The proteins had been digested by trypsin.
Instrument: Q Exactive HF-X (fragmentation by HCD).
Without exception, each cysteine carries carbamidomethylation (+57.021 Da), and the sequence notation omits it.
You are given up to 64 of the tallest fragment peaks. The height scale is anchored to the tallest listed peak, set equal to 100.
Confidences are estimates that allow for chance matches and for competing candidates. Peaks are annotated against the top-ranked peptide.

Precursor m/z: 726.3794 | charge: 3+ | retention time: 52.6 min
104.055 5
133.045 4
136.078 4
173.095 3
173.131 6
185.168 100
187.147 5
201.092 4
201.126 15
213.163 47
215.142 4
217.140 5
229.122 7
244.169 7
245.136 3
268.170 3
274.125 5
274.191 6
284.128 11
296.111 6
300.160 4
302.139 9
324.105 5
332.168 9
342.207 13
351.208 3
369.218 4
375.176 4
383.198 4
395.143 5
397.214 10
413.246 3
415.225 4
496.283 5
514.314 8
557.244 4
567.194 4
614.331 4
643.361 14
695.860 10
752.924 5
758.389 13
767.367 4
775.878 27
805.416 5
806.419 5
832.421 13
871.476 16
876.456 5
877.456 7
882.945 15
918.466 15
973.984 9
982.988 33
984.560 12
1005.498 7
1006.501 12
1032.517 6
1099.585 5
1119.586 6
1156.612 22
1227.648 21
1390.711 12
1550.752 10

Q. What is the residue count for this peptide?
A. Its length is 19 residues.

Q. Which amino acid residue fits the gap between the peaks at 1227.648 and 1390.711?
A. The difference is 163.063, which corresponds to tyrosine (Y), residue mass 163.063.

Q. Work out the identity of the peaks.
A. 244.169 -> y2, 514.314 -> y4, 643.361 -> y5, 758.389 -> y6, 871.476 -> y7, 984.560 -> y8, 1099.585 -> y9, 1156.612 -> y10, 1227.648 -> y11, 614.331 -> y11++, 1390.711 -> y12, 695.860 -> y12++, 1550.752 -> y13, 775.878 -> y13++, 832.421 -> y14++, 882.945 -> y15++, 918.466 -> y16++, 982.988 -> y17++, 1032.517 -> y18++, 213.163 -> b2, 342.207 -> b3, 413.246 -> b4, 767.367 -> y13-NH3++, 973.984 -> y17-H2O++, 496.283 -> b5-H2O, 185.168 -> a2, 173.095 -> int. AT, 187.147 -> int. TI-CO, 201.092 -> int. EA, 215.142 -> int. TI, 229.122 -> int. VE, 274.125 -> int. IC, 284.128 -> int. EAT-H2O, 296.111 -> int. CY-CO, 300.160 -> int. VEA, 302.139 -> int. EAT, 324.105 -> int. CY, 375.176 -> int. TIC, 395.143 -> int. CYA, 415.225 -> int. EATI, 133.045 -> imm C(cam), 136.078 -> imm Y

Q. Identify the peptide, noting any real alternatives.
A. IVEATICYAGDILDENRPK
Estimated confidence: 99%
Another precursor seems to contribute: SLMIEASSIEDVR (2+), giving 201.126 -> b2, 274.191 -> y2, 332.168 -> b3, 805.416 -> y7, 876.456 -> y8, 1005.498 -> y9